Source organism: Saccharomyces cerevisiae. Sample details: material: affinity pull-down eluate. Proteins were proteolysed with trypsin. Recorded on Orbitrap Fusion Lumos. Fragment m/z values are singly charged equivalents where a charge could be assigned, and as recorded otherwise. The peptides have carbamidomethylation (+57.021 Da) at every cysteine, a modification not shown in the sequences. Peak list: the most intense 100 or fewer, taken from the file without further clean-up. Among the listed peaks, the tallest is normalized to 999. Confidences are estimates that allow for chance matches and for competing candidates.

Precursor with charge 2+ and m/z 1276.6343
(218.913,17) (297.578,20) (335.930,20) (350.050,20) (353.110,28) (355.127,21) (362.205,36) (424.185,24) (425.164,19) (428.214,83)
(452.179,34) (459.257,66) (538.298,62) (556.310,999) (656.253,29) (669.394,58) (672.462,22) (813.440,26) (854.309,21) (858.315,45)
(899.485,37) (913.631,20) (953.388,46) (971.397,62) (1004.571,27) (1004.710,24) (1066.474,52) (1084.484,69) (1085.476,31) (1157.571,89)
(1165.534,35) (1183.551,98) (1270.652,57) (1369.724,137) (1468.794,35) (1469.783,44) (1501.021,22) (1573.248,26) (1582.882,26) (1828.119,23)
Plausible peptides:
1. D[Dehydrated]GESVDASDLLVVLEEETLPPSQK, 0.50
2. DGES[Dehydrated]VDASDLLVVLEEETLPPSQK, 0.20
3. DGE[Dehydrated]SVDASDLLVVLEEETLPPSQK, 0.15
Species: Saccharomyces cerevisiae
Observed mass: 2551.254 Da
Fragment matches under the best match: b4-H2O at 353.110 | y3 at 362.205 | b5-H2O at 452.179 | y4 at 459.257 | y5-H2O at 538.298 | y5 at 556.310 | b7 at 656.253 | y6 at 669.394 | b9 at 858.315 | y8 at 899.485 | b10-H2O at 953.388 | b10 at 971.397 | b11-H2O at 1066.474 | b11 at 1084.484 | y10 at 1157.571 | b12-H2O at 1165.534 | b12 at 1183.551 | y11 at 1270.652 | y12 at 1369.724 | y13 at 1468.794